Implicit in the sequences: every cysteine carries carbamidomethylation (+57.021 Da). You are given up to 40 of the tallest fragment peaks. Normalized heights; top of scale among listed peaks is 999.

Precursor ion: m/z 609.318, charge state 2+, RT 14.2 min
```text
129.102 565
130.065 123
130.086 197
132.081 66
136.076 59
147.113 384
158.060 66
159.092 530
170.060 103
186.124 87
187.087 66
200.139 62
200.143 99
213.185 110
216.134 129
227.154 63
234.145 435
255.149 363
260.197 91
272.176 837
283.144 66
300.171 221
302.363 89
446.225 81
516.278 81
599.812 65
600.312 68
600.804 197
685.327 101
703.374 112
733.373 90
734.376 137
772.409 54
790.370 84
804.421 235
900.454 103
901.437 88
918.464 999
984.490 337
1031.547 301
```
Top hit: WLNTTRPDSK, probability 99%
Molecular formula: C53H84N16O17 | Calculated monoisotopic mass: 1216.6200 Da | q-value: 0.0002 | Observed mass: 1216.621 Da | Termini: one end was not made by the enzyme | Residues whose order the peaks leave open: T5-R6, P7-D8
Ions assigned: 147.113 y1 | 234.145 y2 | 446.225 y4 | 703.374 y6 | 804.421 y7 | 918.464 y8 | 1031.547 y9 | 516.278 y9²⁺ | 300.171 b2 | 772.409 b6 | 984.490 b8 | 129.102 y1-H2O | 130.086 y1-NH3 | 216.134 y2-H2O | 900.454 y8-H2O | 901.437 y8-NH3 | 272.176 a2 | 600.312 p-H2O²⁺ | 600.804 p-NH3²⁺ | 159.092 imm(W)

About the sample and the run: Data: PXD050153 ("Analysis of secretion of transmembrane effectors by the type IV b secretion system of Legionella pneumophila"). Organism of origin: Legionella pneumophila. Proteins were digested with trypsin. Recorded with HCD fragmentation (instrument: Q Exactive).